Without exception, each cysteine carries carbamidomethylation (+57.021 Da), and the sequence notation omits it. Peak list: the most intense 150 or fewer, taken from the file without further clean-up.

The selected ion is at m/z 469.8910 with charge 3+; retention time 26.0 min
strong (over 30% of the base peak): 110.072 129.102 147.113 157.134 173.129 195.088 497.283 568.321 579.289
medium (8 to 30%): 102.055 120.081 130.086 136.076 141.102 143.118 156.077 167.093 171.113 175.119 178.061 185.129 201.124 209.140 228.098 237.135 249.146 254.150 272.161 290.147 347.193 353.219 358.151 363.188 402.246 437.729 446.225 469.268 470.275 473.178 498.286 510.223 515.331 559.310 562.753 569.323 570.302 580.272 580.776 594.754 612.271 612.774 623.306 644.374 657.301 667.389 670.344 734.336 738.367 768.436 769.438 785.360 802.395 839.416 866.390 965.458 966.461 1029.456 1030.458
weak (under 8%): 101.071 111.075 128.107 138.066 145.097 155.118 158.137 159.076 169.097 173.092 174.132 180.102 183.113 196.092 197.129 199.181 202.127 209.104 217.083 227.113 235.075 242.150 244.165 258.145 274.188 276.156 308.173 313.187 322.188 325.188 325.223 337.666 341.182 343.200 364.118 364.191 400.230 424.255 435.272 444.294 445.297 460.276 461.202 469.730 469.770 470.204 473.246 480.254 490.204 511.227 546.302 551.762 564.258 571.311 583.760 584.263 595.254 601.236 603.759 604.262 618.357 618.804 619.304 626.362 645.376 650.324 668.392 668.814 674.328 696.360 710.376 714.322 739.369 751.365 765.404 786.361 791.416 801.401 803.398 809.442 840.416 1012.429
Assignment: AIGHYDQLM[Oxidation]SEK (high)
PTMs: oxidation on M9; Molecular formula: C60H94N16O21S; Calculated mass: 1406.6500 Da; Precursor mass error: +0.8 ppm; Explained intensity: 37%; Bonds covered: 11 of 11; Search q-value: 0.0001; Source protein: Guanylate-binding protein 5 (Gbp5, Q8CFB4); Position in protein: 330-341; Organism: Mus musculus; Measured neutral mass: 1406.651 Da; Order taken from the database: none
Peak labels: Imm-Q = 101.071, Imm-E = 102.055, Imm-H = 110.072, Imm-H M+1 = 111.075, y1-H2O = 129.102, y1-NH3 = 130.086, Imm-Y = 136.076, y1 = 147.113, a2 = 157.134, a2 M+1 = 158.137, y3-H2O^2+ = 173.092, b2 = 185.129, b3 = 242.150, y2-H2O = 258.145, y2 = 276.156, internal IGH = 308.173, internal GHY = 358.151, y3 = 363.188, internal M[Oxidation]SE = 364.118, y3 M+1 = 364.191, y4-CH4SO = 446.225, internal GHYD = 473.178, y4 = 510.223, y4 M+1 = 511.227, y9-CH4SO^2+ = 551.762, y5-CH4SO = 559.310, y10-CH4SO^2+ = 580.272, y10-CH4SO^2+ M+1 = 580.776, y9^2+ = 583.760, y9^2+ M+1 = 584.263, y10-NH3^2+ = 603.759, y10-NH3^2+ M+1 = 604.262, y10^2+ = 612.271, y10^2+ M+1 = 612.774, y5 = 623.306, b6 = 657.301, y11^2+ = 668.814, y6-NH3 = 734.336, y6 = 751.365, b7 = 785.360, b7 M+1 = 786.361, y7-CH4SO = 802.395, y7-CH4SO M+1 = 803.398, y7 = 866.390, y8-CH4SO = 965.458, y8-CH4SO M+1 = 966.461, y8-NH3 = 1012.429, y8 = 1029.456, y8 M+1 = 1030.458
Probable second peptide in the scan: KPHAESLELQVR/3 at m/z 469.60, with y1 = 175.119, y2 = 274.188, y3 = 402.246, y4 = 515.331, y5 = 644.374, b6 = 650.324

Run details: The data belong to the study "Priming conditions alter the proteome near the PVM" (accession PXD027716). Source species: Mus musculus. Conditions of this sample: strain: T. gondii ME49 expressing GFP and luciferase; material: bone marrow-derived dendritic cells; treatment: Toxoplasma gondii infection; time: 2 h post-infection. Proteins were digested with trypsin. Setup: Q Exactive HF, HCD.